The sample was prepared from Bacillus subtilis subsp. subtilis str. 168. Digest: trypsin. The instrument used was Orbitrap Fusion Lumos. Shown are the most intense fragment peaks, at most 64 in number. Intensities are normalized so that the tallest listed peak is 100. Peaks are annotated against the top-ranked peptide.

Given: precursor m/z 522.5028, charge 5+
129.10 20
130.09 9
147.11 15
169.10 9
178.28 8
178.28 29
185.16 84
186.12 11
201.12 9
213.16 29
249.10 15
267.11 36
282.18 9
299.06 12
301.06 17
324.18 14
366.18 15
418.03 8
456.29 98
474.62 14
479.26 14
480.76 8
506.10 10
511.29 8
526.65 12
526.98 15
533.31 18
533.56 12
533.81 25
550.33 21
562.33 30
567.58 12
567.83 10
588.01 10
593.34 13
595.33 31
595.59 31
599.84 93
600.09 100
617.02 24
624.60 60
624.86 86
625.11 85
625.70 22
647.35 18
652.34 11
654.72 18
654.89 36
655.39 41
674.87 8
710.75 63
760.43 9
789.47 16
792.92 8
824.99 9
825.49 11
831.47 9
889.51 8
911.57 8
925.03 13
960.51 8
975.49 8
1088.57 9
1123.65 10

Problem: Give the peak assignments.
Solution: 147.11 is y1 +K | 911.57 is y8 | 456.29 is y8²⁺ | 1123.65 is y10 +PD | 562.33 is y10²⁺ | 654.89 is y12²⁺ +GK | 474.62 is y13³⁺ +I | 789.47 is y15²⁺ +GV | 526.65 is y15³⁺ | 824.99 is y16²⁺ +A | 550.33 is y16³⁺ | 889.51 is y17²⁺ +E | 593.34 is y17³⁺ | 925.03 is y18²⁺ +A | 617.02 is y18³⁺ | 654.72 is y19³⁺ +I | 710.75 is y21³⁺ +PA | 213.16 is b2 +LV | 479.26 is b4 +EH | 647.35 is b6 +PA | 324.18 is b6²⁺ | 760.43 is b7 +I | 831.47 is b8 +A | 960.51 is b9 +E | 480.76 is b9²⁺ | 1088.57 is b11 +AG | 129.10 is y1-H2O | 130.09 is y1-NH3 | 185.16 is a2 | 169.10 is int PA | 186.12 is int GK | 249.10 is int EH-H2O | 267.11 is int EH | 282.18 is int PAI | 366.18 is int VEH | 526.98 is y15³⁺ 13C | 655.39 is y12²⁺ 13C | 825.49 is y16²⁺ 13C

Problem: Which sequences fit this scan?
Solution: LVEHPAIAEAGVIGKPDPVRGEIIK (prob. 99%)

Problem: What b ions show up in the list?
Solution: b2, b4, b6, b7, b8, b9 and b11.